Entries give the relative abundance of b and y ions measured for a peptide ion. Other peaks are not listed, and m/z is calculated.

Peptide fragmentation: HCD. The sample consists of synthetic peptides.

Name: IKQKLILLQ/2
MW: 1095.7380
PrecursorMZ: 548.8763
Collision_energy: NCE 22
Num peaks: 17
147.08 26 y1
242.19 31 b2
260.16 23 y2
370.24 7 b3
373.24 15 y3
419.30 10 b7²⁺
475.84 100 b8²⁺
486.33 3 y4
492.33 21 y8²⁺
498.34 6 b4
599.41 3 y5
611.42 8 b5
724.51 33 b6
727.51 7 y6
837.59 41 b7
855.57 46 y7
950.68 54 b8

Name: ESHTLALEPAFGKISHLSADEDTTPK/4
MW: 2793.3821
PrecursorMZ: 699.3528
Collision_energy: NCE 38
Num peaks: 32
147.11 22 y1
217.08 4 b2
244.17 100 y2
345.21 12 y3
354.14 17 b3
446.26 17 y4
455.19 20 b4
489.75 2 b9²⁺
561.29 8 y5
568.27 21 b5
607.29 5 y11²⁺
611.33 10 b17³⁺
639.31 64 b6
650.80 4 y12²⁺
690.33 9 y6
752.39 27 b7
771.39 2 y14²⁺
791.42 3 b15²⁺
799.90 5 y15²⁺
805.36 8 y7
873.44 6 y16²⁺
876.39 10 y8
881.44 22 b8
883.43 2 b25³⁺
908.96 4 y17²⁺
957.48 7 y18²⁺
963.43 32 y9
1049.53 3 b10
1076.51 10 y10
1213.57 5 y11
1300.60 12 y12
1413.69 4 y13

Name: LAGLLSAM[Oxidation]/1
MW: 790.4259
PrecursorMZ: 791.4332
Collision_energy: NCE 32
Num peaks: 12
166.05 76 y1
185.13 14 b2
237.09 50 y2
242.15 100 b3
324.12 47 y3
355.23 99 b4
437.21 33 y4
468.32 12 b5
550.29 5 y5
555.35 4 b6
607.31 4 y6
626.39 5 b7

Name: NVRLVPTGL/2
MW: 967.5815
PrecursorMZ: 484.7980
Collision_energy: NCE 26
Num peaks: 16
132.10 13 y1
189.12 30 y2
214.12 1 b2
290.17 4 y3
291.69 3 b5²⁺
340.22 6 b6²⁺
370.22 4 b3
387.22 57 y4
390.74 3 b7²⁺
419.25 4 b8²⁺
483.30 6 b4
486.29 2 y5
582.37 100 b5
755.48 5 y7
780.47 31 b7
837.49 20 b8

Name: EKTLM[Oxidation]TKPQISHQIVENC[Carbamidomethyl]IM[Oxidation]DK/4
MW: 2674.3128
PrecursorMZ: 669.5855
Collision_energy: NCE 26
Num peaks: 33
147.11 8 y1
258.14 12 b2
262.14 8 y2
341.65 4 y5²⁺
359.19 4 b3
396.22 4 b10³⁺
409.18 15 y3
463.19 4 y7²⁺
470.92 12 b12³⁺
512.73 12 y8²⁺
513.60 100 b13³⁺
522.26 15 y4
551.30 54 b14³⁺
569.27 4 y9²⁺
584.32 23 b15³⁺
609.96 15 y15³⁺
627.34 19 b16³⁺
633.30 8 y10²⁺
682.29 15 y5
686.34 8 y17³⁺
705.87 46 b12²⁺
718.69 8 b18³⁺
735.36 19 y18³⁺
769.90 35 b13²⁺
773.05 19 y19³⁺
796.33 42 y6
806.73 85 y20³⁺
826.45 15 b14²⁺
848.45 4 b7
914.44 38 y15²⁺
925.38 69 y7
1024.44 69 y8
1137.53 19 y9

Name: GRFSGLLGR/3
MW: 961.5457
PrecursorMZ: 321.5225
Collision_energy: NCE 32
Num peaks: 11
173.12 3 y3²⁺
175.12 55 y1
214.13 19 b2
232.14 94 y2
345.22 100 y3
361.20 4 b3
448.23 8 b4
458.31 6 y4
505.25 75 b5
515.33 4 y5
618.34 12 b6

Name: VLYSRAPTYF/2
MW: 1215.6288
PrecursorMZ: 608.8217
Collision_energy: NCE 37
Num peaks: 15
166.09 32 y1
213.16 29 b2
329.15 19 y2
376.22 2 b3
463.26 1 b4
527.25 13 y4
598.29 3 y5
619.36 16 b5
690.39 8 b6
754.39 5 y6
841.42 29 y7
888.49 19 b8
1004.48 100 y8
1051.56 5 b9
1117.57 16 y9

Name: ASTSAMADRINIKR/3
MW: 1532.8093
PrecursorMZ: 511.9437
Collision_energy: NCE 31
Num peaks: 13
159.08 15 b2
175.12 17 y1
260.12 2 b3
400.27 13 y6²⁺
457.78 6 y7²⁺
493.30 26 y8²⁺
530.34 2 y4
558.82 59 y9²⁺
594.34 67 y10²⁺
637.85 100 y11²⁺
680.36 4 b13²⁺
688.38 80 y12²⁺
731.89 27 y13²⁺

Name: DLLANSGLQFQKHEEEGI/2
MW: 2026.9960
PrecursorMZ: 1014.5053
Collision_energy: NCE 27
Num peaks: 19
229.12 56 b2
342.20 67 b3
413.24 33 b4
527.28 11 b5
614.31 11 b6
713.31 33 y6
751.37 11 y13²⁺
791.40 44 b14²⁺
808.39 44 y14²⁺
841.41 33 y7
843.91 78 y15²⁺
855.93 78 b15²⁺
900.45 67 y16²⁺
920.45 100 b16²⁺
948.96 56 b17²⁺
956.99 33 y17²⁺
969.46 22 y8
1116.53 33 y9
1244.59 22 y10

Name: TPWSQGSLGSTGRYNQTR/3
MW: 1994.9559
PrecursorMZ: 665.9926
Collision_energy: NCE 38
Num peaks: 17
175.12 19 y1
199.11 14 b2
276.17 4 y2
385.19 6 b3
404.23 2 y3
498.25 1 y8²⁺
518.27 2 y4
570.28 10 y10²⁺
600.28 2 b5
626.82 6 y11²⁺
670.34 14 y12²⁺
681.33 10 y5
698.85 48 y13²⁺
762.88 25 y14²⁺
806.40 100 y15²⁺
899.43 50 y16²⁺
947.96 1 y17²⁺

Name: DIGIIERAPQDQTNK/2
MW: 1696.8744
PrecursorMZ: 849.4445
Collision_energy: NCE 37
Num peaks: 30
147.11 22 y1
229.12 40 b2
261.16 45 y2
286.14 100 b3
362.20 27 y3
399.22 30 b4
490.26 14 y4
512.31 5 b5
529.27 1 y9²⁺
605.29 12 y5
641.35 3 b6
650.34 5 y11²⁺
706.88 3 y12²⁺
733.35 2 y6
735.39 11 y13²⁺
791.93 11 y14²⁺
797.45 36 b7
830.40 20 y7
868.49 25 b8
901.44 9 y8
965.54 3 b9
1057.54 10 y9
1093.60 28 b10
1186.58 15 y10
1208.63 79 b11
1299.67 21 y11
1336.69 15 b12
1437.73 7 b13
1469.77 9 y13
1551.78 4 b14

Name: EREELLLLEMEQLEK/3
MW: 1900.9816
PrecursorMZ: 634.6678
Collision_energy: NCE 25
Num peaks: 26
147.11 10 y1
276.16 9 y2
385.71 11 b6²⁺
389.19 4 y6²⁺
389.24 6 y3
442.25 28 b7²⁺
453.72 3 y7²⁺
498.79 17 b8²⁺
510.26 18 y8²⁺
517.30 10 y4
544.24 2 b4
563.31 11 b9²⁺
566.80 8 y9²⁺
646.34 27 y5
657.32 24 b5
693.35 3 b11²⁺
757.38 5 b12²⁺
770.40 77 b6
777.38 61 y6
813.92 2 b13²⁺
883.49 100 b7
906.42 83 y7
996.57 19 b8
1019.51 46 y8
1125.61 14 b9
1132.59 9 y9